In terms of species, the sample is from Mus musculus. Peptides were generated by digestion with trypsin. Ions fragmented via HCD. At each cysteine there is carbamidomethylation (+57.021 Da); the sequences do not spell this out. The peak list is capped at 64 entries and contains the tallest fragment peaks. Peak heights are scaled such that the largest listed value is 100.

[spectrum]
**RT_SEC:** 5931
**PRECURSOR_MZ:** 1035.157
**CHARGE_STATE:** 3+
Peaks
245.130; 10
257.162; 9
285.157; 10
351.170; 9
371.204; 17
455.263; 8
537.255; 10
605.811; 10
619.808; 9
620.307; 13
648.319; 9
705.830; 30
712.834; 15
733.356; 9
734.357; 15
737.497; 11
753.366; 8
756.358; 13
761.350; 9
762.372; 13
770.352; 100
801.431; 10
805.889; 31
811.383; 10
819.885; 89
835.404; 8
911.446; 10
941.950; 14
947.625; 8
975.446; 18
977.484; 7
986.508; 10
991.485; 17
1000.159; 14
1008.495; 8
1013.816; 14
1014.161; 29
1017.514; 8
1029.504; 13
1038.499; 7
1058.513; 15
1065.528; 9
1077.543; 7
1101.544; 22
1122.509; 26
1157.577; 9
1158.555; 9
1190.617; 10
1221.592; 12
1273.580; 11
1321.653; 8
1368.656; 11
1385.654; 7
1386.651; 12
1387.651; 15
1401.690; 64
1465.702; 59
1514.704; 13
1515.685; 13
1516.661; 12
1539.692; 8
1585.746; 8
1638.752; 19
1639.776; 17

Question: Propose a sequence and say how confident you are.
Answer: {"DVRPPHVNADHGDEVPFVFGSFFWGM[Oxidation]K": "high, 99%"}

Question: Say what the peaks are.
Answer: [(351.170, "y3"), (537.255, "y4"), (975.446, "y8"), (1122.509, "y9"), (1221.592, "y10"), (1368.656, "y11"), (1465.702, "y12"), (733.356, "y12²⁺"), (371.204, "b3"), (801.431, "b7"), (986.508, "b9"), (1101.544, "b10"), (619.808, "b11²⁺"), (648.319, "b12²⁺"), (705.830, "b13²⁺"), (1539.692, "b14"), (770.352, "b14²⁺"), (1638.752, "b15"), (819.885, "b15²⁺"), (941.950, "b17²⁺"), (991.485, "b18²⁺"), (911.446, "y8-CH4SO"), (1058.513, "y9-CH4SO"), (1157.577, "y10-CH4SO"), (761.350, "b14-H2O²⁺"), (811.383, "b15-NH3²⁺"), (245.130, "int PF"), (285.157, "int VNA"), (620.307, "b11²⁺ iso1")]

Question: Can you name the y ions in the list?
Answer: y3, y4, y8, y9, y10, y11 and y12.